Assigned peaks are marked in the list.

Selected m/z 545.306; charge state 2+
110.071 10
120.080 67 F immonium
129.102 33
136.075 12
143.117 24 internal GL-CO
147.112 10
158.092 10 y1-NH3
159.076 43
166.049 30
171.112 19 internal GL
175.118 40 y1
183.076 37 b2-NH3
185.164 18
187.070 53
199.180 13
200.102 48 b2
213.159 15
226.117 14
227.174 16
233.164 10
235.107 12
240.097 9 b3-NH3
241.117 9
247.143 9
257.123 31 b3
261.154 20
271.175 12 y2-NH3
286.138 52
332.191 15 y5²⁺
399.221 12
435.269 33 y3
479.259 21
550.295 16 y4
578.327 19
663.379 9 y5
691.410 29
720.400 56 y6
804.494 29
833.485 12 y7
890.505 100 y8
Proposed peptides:
  AQGLGLDFLR [0.99]
Chemical formula: C49H80N14O14; Calculated mass: 1088.5978 Da; Bonds covered: 7 of 9; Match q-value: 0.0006
Likely also present: DAVLLVFANK, charge 2, m/z 545.32; its peaks: y1 147.112, b2 187.070, y2 261.154, b3 286.138, b4 399.221, y4 479.259, y5 578.327, y6 691.410, y7 804.494

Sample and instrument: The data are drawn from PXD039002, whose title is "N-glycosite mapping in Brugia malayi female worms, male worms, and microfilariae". Biological source: Brugia malayi. The sample: material: microfilariae; time: microfilariae; treatment: PNGase F deglycosylation in 18O water; extract: total tryptic peptides (no enrichment). The sample was digested using trypsin. Fragment spectra were generated by HCD and measured on Q Exactive.